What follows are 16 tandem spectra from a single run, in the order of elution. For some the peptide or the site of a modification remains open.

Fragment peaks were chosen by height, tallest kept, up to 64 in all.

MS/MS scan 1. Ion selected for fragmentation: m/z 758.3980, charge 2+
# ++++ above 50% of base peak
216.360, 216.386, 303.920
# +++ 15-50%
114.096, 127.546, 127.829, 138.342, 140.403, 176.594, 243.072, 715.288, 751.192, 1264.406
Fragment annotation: [(715.288, "y5")]
Candidate: TLFLLRGNHEC[Carbamidomethyl]R (confidence 0.60)
Observed mass: 1514.781 Da

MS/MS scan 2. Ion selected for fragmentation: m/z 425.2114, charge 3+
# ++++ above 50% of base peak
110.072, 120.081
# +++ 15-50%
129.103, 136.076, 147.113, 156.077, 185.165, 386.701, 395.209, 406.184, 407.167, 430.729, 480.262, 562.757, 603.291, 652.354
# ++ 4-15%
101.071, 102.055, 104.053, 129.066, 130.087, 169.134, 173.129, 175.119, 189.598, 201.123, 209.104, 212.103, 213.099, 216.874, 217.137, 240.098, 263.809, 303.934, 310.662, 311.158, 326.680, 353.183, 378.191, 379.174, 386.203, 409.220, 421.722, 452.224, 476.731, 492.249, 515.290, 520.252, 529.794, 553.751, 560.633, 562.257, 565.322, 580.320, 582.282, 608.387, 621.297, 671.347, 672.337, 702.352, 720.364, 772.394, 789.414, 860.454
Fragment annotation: [(147.113, "y1 +K"), (671.347, "y6"), (772.394, "y7 +T"), (386.701, "y7(2+)"), (452.224, "y8(2+) +M"), (129.103, "y1-H2O"), (130.087, "y1-NH3"), (378.191, "y7-NH3(2+)"), (240.098, "b2-H2O"), (353.183, "b3-H2O"), (102.055, "a1"), (101.071, "imm(Q)"), (104.053, "imm(M)"), (110.072, "imm(H)")]
Candidate: EQLMTSHNVSK (confidence 0.90)
Mods: none; Formula: C52H88N16O19S; Theoretical neutral mass: 1272.6132 Da; Intensity explained: 26%; Bond coverage: 4 of 10; Protein: Secretagogin (Scgn, Q91WD9); Location: 64-74; Observed mass: 1272.612 Da

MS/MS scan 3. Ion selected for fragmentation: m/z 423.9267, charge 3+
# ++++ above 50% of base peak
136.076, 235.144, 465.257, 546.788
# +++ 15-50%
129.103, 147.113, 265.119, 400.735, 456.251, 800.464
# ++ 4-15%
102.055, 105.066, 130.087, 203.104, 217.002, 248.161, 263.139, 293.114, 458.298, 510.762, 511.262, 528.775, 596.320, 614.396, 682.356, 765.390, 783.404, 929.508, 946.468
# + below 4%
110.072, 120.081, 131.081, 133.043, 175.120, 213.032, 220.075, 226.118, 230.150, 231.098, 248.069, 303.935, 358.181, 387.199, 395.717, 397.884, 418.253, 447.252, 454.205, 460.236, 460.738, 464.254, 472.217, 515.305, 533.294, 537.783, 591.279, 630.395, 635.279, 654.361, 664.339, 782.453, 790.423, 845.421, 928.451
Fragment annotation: [(147.113, "y1 +K"), (131.081, "y2(2+) +N"), (230.150, "y4(2+) +VV"), (456.251, "b4"), (129.103, "y1-H2O"), (130.087, "y1-NH3"), (418.253, "prec-NH3(3+)"), (102.055, "imm(E)")]
Candidate: LRGEINKVVNK (confidence 0.90)
Mods: none; Formula: C55H100N18O16; Theoretical neutral mass: 1268.7565 Da; Intensity explained: 16%; Bond coverage: 4 of 10; Protein: RuvB-like 1 (Ruvbl1, P60122); Location: 275-285; Observed mass: 1268.758 Da

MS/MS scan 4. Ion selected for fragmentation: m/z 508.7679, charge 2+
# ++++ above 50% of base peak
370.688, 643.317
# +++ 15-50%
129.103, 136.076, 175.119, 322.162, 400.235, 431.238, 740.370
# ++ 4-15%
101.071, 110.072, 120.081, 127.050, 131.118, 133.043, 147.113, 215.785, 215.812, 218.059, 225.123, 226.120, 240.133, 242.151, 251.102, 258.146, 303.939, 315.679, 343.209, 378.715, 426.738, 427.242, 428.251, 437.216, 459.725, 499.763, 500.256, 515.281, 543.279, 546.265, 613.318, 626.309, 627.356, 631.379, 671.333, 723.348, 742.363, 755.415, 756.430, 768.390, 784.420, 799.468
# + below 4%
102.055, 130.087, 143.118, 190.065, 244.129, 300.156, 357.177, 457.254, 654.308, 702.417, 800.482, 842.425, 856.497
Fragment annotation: [(147.113, "y1 +K"), (631.379, "y6"), (702.417, "y7 +A"), (799.468, "y8 +P"), (400.235, "y8(2+)"), (856.497, "y9 +G"), (218.059, "b2 +C[Carbamidomethyl]G"), (129.103, "y1-H2O"), (130.087, "y1-NH3"), (428.251, "y4-NH3"), (133.043, "a1"), (190.065, "a2"), (499.763, "prec-H2O(2+)"), (500.256, "prec-NH3(2+)"), (101.071, "imm(Q)")]
Candidate: C[Carbamidomethyl]GPASVQAVK (confidence 0.90)
Mods: carbamidomethylation on C1; Formula: C42H73N13O14S; Theoretical neutral mass: 1015.5121 Da; Intensity explained: 17%; Bond coverage: 5 of 9; Protein: Coagulation factor XIII A chain (F13a1, Q8BH61); Location: 410-419; Observed mass: 1015.521 Da

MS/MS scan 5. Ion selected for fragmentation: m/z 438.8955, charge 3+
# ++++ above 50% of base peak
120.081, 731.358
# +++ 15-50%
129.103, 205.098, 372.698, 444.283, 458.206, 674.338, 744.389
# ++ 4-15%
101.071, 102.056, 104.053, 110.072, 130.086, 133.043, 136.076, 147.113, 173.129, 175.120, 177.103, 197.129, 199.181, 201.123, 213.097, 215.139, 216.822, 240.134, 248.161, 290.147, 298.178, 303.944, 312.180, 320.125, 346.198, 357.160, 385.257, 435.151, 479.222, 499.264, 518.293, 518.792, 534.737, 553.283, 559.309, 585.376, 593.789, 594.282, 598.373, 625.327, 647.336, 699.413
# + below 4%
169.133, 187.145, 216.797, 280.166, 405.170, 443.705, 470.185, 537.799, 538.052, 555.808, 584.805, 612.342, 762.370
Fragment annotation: [(147.113, "y1 +K"), (518.293, "y4 +DQK"), (647.336, "y5 +E"), (744.389, "y6 +P"), (372.698, "y6(2+)"), (357.160, "b3 +C[Carbamidomethyl]PV"), (458.206, "b4 +T"), (129.103, "y1-H2O"), (130.086, "y1-NH3"), (385.257, "y3-H2O"), (553.283, "b5-H2O"), (133.043, "a1"), (101.071, "imm(Q)"), (102.056, "imm(E)")]
Candidate: C[Carbamidomethyl]PVTIPEDQKK (confidence 0.99)
Mods: carbamidomethylation on C1; Formula: C56H95N15O19S; Theoretical neutral mass: 1313.6649 Da; Intensity explained: 27%; Bond coverage: 6 of 10; Protein: Poly(A)-specific ribonuclease PARN (Parn, Q8VDG3); Location: 162-172; Observed mass: 1313.665 Da
Probably mixed in: FGDDPVTK/2 at m/z 439.72, with b2 205.098, y2 248.161, b3 320.125, b4 435.151, y4 444.283, y5 559.309, y6 674.338, y7 731.358

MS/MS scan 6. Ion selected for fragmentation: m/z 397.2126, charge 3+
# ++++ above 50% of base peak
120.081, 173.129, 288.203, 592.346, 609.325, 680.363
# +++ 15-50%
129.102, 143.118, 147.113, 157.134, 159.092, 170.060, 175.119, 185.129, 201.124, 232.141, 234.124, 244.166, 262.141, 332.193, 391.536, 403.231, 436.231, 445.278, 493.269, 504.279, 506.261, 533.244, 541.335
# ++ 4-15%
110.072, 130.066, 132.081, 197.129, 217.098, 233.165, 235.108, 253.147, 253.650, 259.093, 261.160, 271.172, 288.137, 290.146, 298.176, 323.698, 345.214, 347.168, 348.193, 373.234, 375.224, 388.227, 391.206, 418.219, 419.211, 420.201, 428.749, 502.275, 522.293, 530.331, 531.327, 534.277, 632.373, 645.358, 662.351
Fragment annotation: [(175.119, "y1 +R"), (290.146, "y2 +D"), (403.231, "y3 +L"), (531.327, "y4 +K"), (632.373, "y5 +T"), (373.234, "y6(2+) +L"), (502.275, "y8(2+) +EE"), (428.749, "y7-H2O(2+)"), (493.269, "y8-H2O(2+)"), (288.137, "a2"), (391.206, "prec-H2O(3+)"), (391.536, "prec-NH3(3+)"), (159.092, "imm(W)")]
Candidate: WEELTKLDR (confidence 0.90)
Mods: none; Formula: C53H84N14O17; Theoretical neutral mass: 1188.6139 Da; Intensity explained: 13%; Bond coverage: 7 of 8; Protein: Synemin (Synm, Q70IV5); Location: 540-548; Observed mass: 1188.616 Da

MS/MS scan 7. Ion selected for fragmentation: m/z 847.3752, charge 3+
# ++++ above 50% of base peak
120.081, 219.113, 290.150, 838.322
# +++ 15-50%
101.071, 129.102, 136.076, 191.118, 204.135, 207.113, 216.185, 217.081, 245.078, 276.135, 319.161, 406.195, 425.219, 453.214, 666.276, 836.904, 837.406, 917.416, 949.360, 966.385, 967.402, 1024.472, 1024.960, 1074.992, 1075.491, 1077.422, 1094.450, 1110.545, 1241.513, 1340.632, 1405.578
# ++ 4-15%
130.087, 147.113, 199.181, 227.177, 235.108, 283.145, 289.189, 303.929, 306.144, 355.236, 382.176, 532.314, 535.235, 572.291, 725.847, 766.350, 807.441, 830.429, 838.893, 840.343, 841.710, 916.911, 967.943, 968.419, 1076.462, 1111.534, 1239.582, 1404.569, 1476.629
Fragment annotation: [(147.113, "y1 +K"), (289.189, "y3 +AA"), (836.904, "y15(2+)"), (916.911, "y16(2+) +C[Carbamidomethyl]"), (1024.472, "y18(2+) +NT"), (1074.992, "y19(2+) +T"), (245.078, "b2 +DE"), (129.102, "y1-H2O"), (130.087, "y1-NH3"), (217.081, "a2"), (841.710, "prec-NH3(3+)"), (120.081, "imm(F)"), (136.076, "imm(Y)"), (837.406, "y15(2+) isotope"), (917.416, "y16(2+) isotope"), (1075.491, "y19(2+) isotope")]
Candidate: DEFTNTC[Carbamidomethyl]PADREIEHAYSDAAK (confidence 0.90)
Mods: carbamidomethylation on C7; Formula: C106H158N30O41S; Theoretical neutral mass: 2539.0921 Da; Intensity explained: 24%; Bond coverage: 7 of 21; Protein: Chloride intracellular channel protein 6 (Clic6, Q8BHB9); Location: 572-593; Observed mass: 2539.104 Da
Probably mixed in: LLQTESSEFQGLQSK/2 at m/z 847.93, with b2 227.177, b3 355.236, y5 532.314, y7 807.441, y10 1110.545, y12 1340.632

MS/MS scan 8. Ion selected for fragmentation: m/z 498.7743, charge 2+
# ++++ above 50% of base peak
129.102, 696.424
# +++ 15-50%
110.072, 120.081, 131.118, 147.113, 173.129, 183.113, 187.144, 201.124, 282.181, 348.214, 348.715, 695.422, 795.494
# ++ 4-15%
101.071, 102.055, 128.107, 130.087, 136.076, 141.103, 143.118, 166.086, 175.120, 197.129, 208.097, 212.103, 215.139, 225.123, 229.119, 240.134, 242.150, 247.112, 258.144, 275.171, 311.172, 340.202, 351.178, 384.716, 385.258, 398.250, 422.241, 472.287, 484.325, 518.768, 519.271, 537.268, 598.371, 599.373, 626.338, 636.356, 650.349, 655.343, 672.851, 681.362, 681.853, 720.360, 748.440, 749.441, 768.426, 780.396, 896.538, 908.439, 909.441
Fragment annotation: [(147.113, "y1 +K"), (655.343, "y5"), (768.426, "y6 +I"), (384.716, "y6(2+)"), (229.119, "b2 +DI"), (240.134, "b4(2+) +IH"), (129.102, "y1-H2O"), (130.087, "y1-NH3"), (258.144, "y2-H2O"), (201.124, "a2"), (102.055, "imm(E)"), (110.072, "imm(H)")]
Candidate: DIIHELEK (confidence 0.99)
Mods: none; Formula: C44H73N11O15; Theoretical neutral mass: 995.5288 Da; Intensity explained: 23%; Bond coverage: 4 of 7; Protein: BAR/IMD domain-containing adapter protein 2-like 1 (Baiap2l1, Q9DBJ3); Location: 99-106; Observed mass: 995.534 Da
Probably mixed in: LQTLKEELDFQK/3 at m/z 497.94, with b2 242.150, y2 275.171, y3 422.241, y4 537.268, y5 650.349, y7 908.439

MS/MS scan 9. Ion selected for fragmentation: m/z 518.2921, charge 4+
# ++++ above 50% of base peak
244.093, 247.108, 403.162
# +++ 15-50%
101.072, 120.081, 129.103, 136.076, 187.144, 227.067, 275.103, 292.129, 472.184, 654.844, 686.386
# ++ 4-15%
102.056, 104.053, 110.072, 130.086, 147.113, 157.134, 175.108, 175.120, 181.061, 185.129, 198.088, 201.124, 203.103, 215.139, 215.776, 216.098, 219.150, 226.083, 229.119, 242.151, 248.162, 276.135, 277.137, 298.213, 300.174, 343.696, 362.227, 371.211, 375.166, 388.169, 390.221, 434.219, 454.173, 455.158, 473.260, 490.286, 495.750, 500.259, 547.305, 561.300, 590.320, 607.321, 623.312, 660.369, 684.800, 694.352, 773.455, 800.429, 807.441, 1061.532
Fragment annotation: [(175.120, "y1 +R"), (686.386, "y6"), (343.696, "y6(2+)"), (800.429, "y7 +N"), (203.103, "b2 +TT"), (175.108, "a2"), (102.056, "imm(E)")]
Candidate: TTIEEDKIVLKNPDLSVR (confidence 0.60)
Observed mass: 2069.139 Da

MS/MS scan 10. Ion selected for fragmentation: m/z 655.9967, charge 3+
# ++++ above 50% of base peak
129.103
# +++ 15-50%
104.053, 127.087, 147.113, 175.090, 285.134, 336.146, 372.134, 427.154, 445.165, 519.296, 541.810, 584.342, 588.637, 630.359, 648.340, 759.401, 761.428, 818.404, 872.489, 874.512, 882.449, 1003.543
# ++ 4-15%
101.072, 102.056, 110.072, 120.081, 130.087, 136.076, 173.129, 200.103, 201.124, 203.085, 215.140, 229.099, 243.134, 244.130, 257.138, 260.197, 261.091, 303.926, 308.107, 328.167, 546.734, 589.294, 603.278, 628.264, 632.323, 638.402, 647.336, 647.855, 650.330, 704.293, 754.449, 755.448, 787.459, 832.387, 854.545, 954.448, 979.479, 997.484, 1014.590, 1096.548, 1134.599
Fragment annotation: [(147.113, "y1 +K"), (260.197, "y2 +L"), (519.296, "y4 +MQ"), (648.340, "y5 +E"), (761.428, "y6 +L"), (874.512, "y7 +I"), (1003.543, "y8 +E"), (1134.599, "y9 +M"), (818.404, "y13(2+)"), (882.449, "y14(2+) +K"), (588.637, "y14(3+)"), (203.085, "b2 +AM"), (704.293, "b6"), (832.387, "b7 +K"), (546.734, "b9(2+) +ME"), (603.278, "b10(2+) +I"), (129.103, "y1-H2O"), (130.087, "y1-NH3"), (175.090, "a2"), (101.072, "imm(Q)"), (102.056, "imm(E)"), (104.053, "imm(M)")]
Candidate: AMKDEEKMEILEMQLK (confidence 0.99)
Mods: none; Formula: C83H144N20O28S3; Theoretical neutral mass: 1964.9621 Da; Intensity explained: 45%; Bond coverage: 11 of 15; Protein: Tropomyosin alpha-4 chain (Tpm4, Q6IRU2); Location: 98-113; Observed mass: 1964.968 Da

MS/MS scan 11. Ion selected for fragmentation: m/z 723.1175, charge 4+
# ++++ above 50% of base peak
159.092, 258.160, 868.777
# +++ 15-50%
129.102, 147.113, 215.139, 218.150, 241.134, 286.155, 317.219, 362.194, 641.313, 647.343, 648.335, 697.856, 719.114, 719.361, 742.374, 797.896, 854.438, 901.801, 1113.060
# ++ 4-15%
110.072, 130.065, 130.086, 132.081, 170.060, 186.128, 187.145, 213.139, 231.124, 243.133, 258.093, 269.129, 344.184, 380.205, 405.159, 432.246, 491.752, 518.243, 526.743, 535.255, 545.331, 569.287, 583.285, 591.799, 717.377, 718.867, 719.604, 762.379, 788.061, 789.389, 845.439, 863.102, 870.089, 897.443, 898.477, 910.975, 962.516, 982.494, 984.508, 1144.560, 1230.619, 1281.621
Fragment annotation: [(147.113, "y1 +K"), (218.150, "y2 +A"), (317.219, "y3 +V"), (432.246, "y4 +D"), (545.331, "y5 +I"), (717.377, "y7 +GD"), (845.439, "y8 +Q"), (982.494, "y9 +H"), (491.752, "y9(2+)"), (1281.621, "y12 +GQN"), (641.313, "y12(2+)"), (697.856, "y13(2+) +I"), (762.379, "y14(2+) +E"), (797.896, "y15(2+) +A"), (854.438, "y16(2+) +I"), (910.975, "y17(2+) +I"), (984.508, "y18(2+) +F"), (1113.060, "y20(2+) +PC[Carbamidomethyl]"), (742.374, "y20(3+)"), (788.061, "y21(3+) +H"), (868.777, "y24(3+) +GGK"), (901.801, "y25(3+) +V"), (286.155, "b2 +WV"), (535.255, "b9(2+)"), (591.799, "b10(2+) +I"), (648.335, "b11(2+) +I"), (129.102, "y1-H2O"), (130.086, "y1-NH3"), (789.389, "y15-NH3(2+)"), (647.343, "b6-H2O"), (526.743, "b9-NH3(2+)"), (583.285, "b10-NH3(2+)"), (258.160, "a2"), (718.867, "prec-NH3(4+)"), (215.139, "internal EI-CO"), (243.133, "internal EI"), (258.093, "internal PC[Carbamidomethyl]"), (380.205, "internal GGKH"), (405.159, "internal PC[Carbamidomethyl]F"), (518.243, "internal PC[Carbamidomethyl]FI"), (110.072, "imm(H)"), (159.092, "imm(W)"), (719.114, "prec-NH3(4+) isotope"), (719.361, "prec-NH3(4+) 2nd isotope")]
Candidate: WVGGKHPC[Carbamidomethyl]FIIAEIGQNHQGDIDVAK (confidence 0.99)
Mods: carbamidomethylation on C8; Formula: C129H197N37O37S; Theoretical neutral mass: 2888.4392 Da; Intensity explained: 78%; Bond coverage: 19 of 25; Protein: N-acetylneuraminate-9-phosphate synthase (Nans, Q99J77); Location: 12-37; Observed mass: 2888.441 Da

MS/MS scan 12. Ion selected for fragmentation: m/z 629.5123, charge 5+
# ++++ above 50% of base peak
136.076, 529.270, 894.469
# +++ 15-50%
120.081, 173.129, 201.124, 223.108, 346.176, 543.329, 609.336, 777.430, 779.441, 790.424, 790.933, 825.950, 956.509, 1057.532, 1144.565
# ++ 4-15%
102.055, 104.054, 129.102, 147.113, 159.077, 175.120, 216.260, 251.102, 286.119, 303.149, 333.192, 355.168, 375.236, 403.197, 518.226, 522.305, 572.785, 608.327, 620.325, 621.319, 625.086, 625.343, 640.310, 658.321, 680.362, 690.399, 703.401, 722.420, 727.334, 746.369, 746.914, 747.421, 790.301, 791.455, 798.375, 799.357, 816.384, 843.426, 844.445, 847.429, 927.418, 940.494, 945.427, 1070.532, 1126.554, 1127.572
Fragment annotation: [(147.113, "y1 +K"), (703.401, "y12(2+)"), (746.914, "y13(2+) +S"), (790.424, "y14(2+) +S"), (825.950, "y15(2+) +A"), (129.102, "y1-H2O"), (102.055, "imm(E)"), (120.081, "imm(F)"), (747.421, "y13(2+) isotope"), (790.933, "y14(2+) isotope")]
Candidate: NSKETDDVNFDDIASSENLLHLTANRPK (confidence 0.60)
Observed mass: 3142.525 Da
Probably mixed in: ISYNGLSFSIR/2 at m/z 628.84, with y1 175.120, b2 201.124, y3 375.236, y4 522.305, y5 609.336, y6 722.420, y7 779.441

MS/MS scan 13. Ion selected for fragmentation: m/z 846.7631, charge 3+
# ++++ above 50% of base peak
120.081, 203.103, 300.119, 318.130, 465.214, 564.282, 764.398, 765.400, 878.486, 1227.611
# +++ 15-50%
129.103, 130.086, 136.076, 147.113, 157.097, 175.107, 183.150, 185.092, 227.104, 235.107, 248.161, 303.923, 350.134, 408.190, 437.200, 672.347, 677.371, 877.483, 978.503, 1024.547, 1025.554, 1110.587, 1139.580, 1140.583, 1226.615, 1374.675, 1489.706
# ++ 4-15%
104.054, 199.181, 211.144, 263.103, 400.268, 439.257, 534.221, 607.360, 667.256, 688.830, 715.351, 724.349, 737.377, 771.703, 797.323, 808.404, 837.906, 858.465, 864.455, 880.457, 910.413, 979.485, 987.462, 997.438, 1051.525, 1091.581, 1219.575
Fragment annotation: [(607.360, "y5"), (864.455, "y7 +QE"), (978.503, "y8 +N"), (1091.581, "y9 +L"), (211.144, "b2 +LP"), (688.830, "b12(2+)"), (724.349, "b13(2+) +A"), (837.906, "b15(2+) +LN"), (715.351, "b13-H2O(2+)"), (183.150, "a2"), (104.054, "imm(M)"), (120.081, "imm(F)")]
Candidate: LPSERLDFSMAEALNQEFLATR (confidence 0.90)
Mods: none; Formula: C111H176N30O36S; Theoretical neutral mass: 2537.2584 Da; Intensity explained: 10%; Bond coverage: 6 of 21; Protein: Peripherin (Prph, P15331); Location: 77-98; Observed mass: 2537.267 Da
Probably mixed in: TTDFSDFLSIVGC[Carbamidomethyl]TK/2 at m/z 845.90, with y1 147.113, b2 203.103, y2 248.161, b3 318.130, y3 408.190, y4 465.214, y5 564.282, b6 667.256, y7 764.398, y8 877.483, y9 1024.547, y10 1139.580, y11 1226.615

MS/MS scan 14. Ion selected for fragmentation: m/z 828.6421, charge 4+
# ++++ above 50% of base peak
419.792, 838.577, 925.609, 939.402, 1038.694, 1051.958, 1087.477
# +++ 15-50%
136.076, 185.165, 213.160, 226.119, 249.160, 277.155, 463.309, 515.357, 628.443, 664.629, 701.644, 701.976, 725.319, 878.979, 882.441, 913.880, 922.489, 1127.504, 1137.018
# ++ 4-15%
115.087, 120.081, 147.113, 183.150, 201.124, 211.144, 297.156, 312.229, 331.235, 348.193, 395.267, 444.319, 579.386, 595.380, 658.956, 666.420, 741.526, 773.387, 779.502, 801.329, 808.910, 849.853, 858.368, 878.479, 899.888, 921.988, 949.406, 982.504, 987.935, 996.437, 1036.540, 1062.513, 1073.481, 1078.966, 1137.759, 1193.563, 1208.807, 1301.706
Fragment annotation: [(773.387, "y12(2+)"), (808.910, "y13(2+) +A"), (882.441, "y14(2+) +F"), (982.504, "y16(2+) +SL"), (1062.513, "y17(2+) +C[Carbamidomethyl]"), (120.081, "imm(F)"), (136.076, "imm(Y)")]
Candidate: NC[Carbamidomethyl]HMGTQVFLC[Carbamidomethyl]SLFAPVC[Carbamidomethyl]LDRPIYPC[Carbamidomethyl]R (confidence 0.60)
Observed mass: 3310.539 Da
Probably mixed in: LYAESYERDPSGHDQEPQAVLSPLIAIALK/4 at m/z 828.43, with y1 147.113, b2 277.155, y3 331.235, b3 348.193, y4 444.319, y5 515.357, y6 628.443, y7 741.526, y8 838.577, y9 925.609, y10 1038.694, b9 1127.504, y11 1137.759

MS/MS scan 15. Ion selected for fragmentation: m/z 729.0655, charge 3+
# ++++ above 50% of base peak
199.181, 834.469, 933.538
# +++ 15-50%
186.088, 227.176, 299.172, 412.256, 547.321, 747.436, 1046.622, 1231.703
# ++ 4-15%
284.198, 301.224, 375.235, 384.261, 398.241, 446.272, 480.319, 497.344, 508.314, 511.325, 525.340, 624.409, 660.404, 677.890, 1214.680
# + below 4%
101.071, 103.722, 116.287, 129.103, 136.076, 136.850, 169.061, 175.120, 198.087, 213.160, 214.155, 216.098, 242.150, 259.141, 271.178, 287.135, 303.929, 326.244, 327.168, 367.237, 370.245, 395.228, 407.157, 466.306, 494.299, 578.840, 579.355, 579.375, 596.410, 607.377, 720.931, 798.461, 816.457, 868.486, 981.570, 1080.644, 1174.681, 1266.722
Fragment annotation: [(868.486, "y8"), (981.570, "y9 +L"), (1080.644, "y10 +V"), (1266.722, "y11 +W"), (216.098, "b3 +ASG"), (287.135, "b4 +A"), (129.103, "y1-H2O"), (198.087, "b3-H2O"), (259.141, "a4"), (136.076, "imm(Y)")]
Candidate: ASGALINEYWVLTAAHVLEK (confidence 0.90)
Mods: none; Formula: C101H157N25O29; Theoretical neutral mass: 2184.1579 Da; Intensity explained: 4%; Bond coverage: 6 of 19; Protein: Complement C1s-1 subcomponent (C1s1, Q8CG14); Location: 460-479; Observed mass: 2184.175 Da
Probably mixed in: LIGQIVSSITASLR/2 at m/z 729.44, with y1 175.120, b2 227.176, b3 284.198, y3 375.235, b4 412.256, y4 446.272, b5 525.340, y5 547.321, b6 624.409, y6 660.404, y7 747.436, y8 834.469, y9 933.538, y10 1046.622, y11 1174.681, y12 1231.703

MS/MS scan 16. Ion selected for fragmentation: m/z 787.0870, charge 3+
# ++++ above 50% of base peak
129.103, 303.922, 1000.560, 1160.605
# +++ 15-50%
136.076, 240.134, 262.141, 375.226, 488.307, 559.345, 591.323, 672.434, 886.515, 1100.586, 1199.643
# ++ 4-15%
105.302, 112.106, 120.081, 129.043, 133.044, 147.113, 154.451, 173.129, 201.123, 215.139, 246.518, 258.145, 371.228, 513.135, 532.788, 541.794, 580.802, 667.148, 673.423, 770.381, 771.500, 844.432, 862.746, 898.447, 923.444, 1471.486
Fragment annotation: [(147.113, "y1 +K"), (262.141, "y2 +D"), (375.226, "y3 +L"), (488.307, "y4 +L"), (559.345, "y5 +A"), (672.434, "y6 +L"), (771.500, "y7 +V"), (886.515, "y8 +D"), (1000.560, "y9 +N"), (1160.605, "y10 +C[Carbamidomethyl]"), (580.802, "y10(2+)"), (258.145, "b2 +EK"), (371.228, "b3 +I"), (1100.586, "b9"), (1199.643, "b10 +V"), (129.103, "y1-H2O"), (240.134, "b2-H2O"), (541.794, "b9-H2O(2+)"), (591.323, "b10-H2O(2+)"), (173.129, "internal TV-CO"), (201.123, "internal TV"), (133.044, "imm(C(cam))")]
Candidate: EKIEKELETVC[Carbamidomethyl]NDVLALLDK (confidence 0.99)
Mods: carbamidomethylation on C11; Formula: C102H175N25O36S; Theoretical neutral mass: 2358.2352 Da; Intensity explained: 66%; Bond coverage: 13 of 19; Protein: 14-3-3 protein eta (Ywhah, P68510); Location: 87-106; Observed mass: 2358.239 Da

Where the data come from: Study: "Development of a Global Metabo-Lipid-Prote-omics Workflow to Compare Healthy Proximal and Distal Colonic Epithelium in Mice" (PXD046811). Source organism: Mus musculus. Sample conditions: genotype: wild type; health: healthy. The proteins were cleaved with trypsin. The fragmentation method was HCD, and the measurements were made on Q Exactive HF-X.